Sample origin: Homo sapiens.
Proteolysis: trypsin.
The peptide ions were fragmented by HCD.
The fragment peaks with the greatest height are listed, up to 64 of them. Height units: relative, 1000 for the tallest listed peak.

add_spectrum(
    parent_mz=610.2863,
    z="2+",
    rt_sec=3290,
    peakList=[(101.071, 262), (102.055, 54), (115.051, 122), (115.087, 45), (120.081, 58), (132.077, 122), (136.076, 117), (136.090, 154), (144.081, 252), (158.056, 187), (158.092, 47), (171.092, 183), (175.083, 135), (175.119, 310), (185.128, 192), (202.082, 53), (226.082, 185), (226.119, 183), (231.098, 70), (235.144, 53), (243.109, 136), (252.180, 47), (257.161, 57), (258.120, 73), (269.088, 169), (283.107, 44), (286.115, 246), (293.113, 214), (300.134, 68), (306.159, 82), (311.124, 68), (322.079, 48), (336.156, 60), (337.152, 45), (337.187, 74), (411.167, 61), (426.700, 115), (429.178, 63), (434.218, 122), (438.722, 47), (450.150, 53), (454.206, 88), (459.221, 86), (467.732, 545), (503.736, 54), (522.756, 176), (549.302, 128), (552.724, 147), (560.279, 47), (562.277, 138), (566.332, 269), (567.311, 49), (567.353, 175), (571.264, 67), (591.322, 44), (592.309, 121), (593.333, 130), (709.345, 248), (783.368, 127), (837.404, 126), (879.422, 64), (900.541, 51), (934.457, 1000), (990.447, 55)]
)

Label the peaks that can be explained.
| m/z | ion |
|---|---|
| 175.119 | y1 |
| 306.159 | y2 |
| 434.218 | y3 |
| 562.277 | y4 |
| 709.345 | y5 |
| 837.404 | y6 |
| 934.457 | y7 |
| 467.732 | y7++ |
| 158.056 | b1 |
| 286.115 | b2 |
| 158.092 | y1-NH3 |
| 459.221 | y7-NH3++ |
| 269.088 | b2-NH3 |
| 258.120 | a2 |
| 101.071 | immonium Q |
| 120.081 | immonium F |

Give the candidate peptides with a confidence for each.
1. (carb)-NQPQFQQMR (secure)

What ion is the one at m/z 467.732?
The peak at m/z 467.732 is assigned to y7++, which represents the last 7 residues (PQFQQMR), charge 2+.

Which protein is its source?
UV excision repair protein RAD23 homolog B (RAD23B, P54727), residues 281 to 289.

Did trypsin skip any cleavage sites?
No.

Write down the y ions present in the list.
y1, y2, y3, y4, y5, y6 and y7.